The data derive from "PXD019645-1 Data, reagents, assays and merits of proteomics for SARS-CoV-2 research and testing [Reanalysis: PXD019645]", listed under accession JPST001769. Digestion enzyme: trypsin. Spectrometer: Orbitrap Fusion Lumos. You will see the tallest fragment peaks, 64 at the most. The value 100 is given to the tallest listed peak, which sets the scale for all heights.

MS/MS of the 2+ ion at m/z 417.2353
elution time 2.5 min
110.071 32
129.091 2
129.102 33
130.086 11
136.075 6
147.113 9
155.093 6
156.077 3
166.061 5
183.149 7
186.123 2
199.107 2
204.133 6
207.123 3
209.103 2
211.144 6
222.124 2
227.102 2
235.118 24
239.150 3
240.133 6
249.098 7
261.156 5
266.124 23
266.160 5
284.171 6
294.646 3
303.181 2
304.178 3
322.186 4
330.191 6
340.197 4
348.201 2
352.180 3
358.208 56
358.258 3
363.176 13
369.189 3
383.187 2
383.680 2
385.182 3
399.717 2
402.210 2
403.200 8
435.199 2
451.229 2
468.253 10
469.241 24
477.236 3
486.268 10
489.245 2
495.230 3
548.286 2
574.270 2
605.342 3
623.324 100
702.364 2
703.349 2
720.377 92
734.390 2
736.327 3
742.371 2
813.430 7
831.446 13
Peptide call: LPHQPGGK
Conf.: 0.99
Close rivals: none
Share of listed intensity explained: 76%
Bonds covered: 7 of 7
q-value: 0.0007
Observed mass: 832.456 Da
Peak identities: 147.113 -> y1; 204.133 -> y2; 261.156 -> y3; 358.208 -> y4; 486.268 -> y5; 623.324 -> y6; 720.377 -> y7; 211.144 -> b2; 348.201 -> b3; 129.102 -> y1-H2O; 130.086 -> y1-NH3; 186.123 -> y2-H2O; 340.197 -> y4-H2O; 469.241 -> y5-NH3; 703.349 -> y7-NH3; 352.180 -> y7-NH3²⁺; 330.191 -> b3-H2O; 183.149 -> a2; 207.123 -> internal-PH-CO; 235.118 -> internal-PH; 266.124 -> internal-HQ; 363.176 -> internal-PHQ; 574.270 -> internal-PHQPGG; 110.071 -> immonium H